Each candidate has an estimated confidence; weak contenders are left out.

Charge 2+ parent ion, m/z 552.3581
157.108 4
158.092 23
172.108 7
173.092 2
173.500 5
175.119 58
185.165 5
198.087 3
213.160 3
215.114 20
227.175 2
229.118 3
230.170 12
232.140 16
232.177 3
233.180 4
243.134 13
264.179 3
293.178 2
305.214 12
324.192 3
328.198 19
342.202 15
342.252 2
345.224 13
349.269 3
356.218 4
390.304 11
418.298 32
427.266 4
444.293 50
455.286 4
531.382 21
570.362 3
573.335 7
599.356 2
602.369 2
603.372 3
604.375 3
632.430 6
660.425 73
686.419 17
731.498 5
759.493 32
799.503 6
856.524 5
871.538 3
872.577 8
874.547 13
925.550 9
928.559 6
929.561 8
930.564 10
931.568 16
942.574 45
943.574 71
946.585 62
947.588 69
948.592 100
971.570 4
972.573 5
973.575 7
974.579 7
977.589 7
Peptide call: [+304.2071]-LLEVIGR (0.50); else [+304.2071]-LLEVLGR (0.50)
Observed mass: 1102.702 Da
Fragment annotation (first sequence): 157.108: y1-18, 158.092: y1-17, 175.119: y1, 185.165: int. VI-28, 213.160: int. VI, 215.114: y2-17, 229.118: int. EV, 232.140: y2, 243.134: int. LE, 305.214: intact tag, 324.192: int. LEV-18, 328.198: y3-17, 342.202: int. LEV, 345.224: y3, 390.304: a1, 418.298: b1, 427.266: y4-17, 444.293: y4, 455.286: int. LEVI, 531.382: b2, 573.335: y5, 632.430: a3, 660.425: b3, 686.419: y6, 731.498: a4, 759.493: b4, 872.577: b5

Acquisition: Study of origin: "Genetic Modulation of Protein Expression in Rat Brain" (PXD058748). The material is from Rattus norvegicus. Conditions of this sample: material: whole brain. The digest was prepared with trypsin. The mass spectrometer used was Orbitrap Fusion, with HCD as the fragmentation method.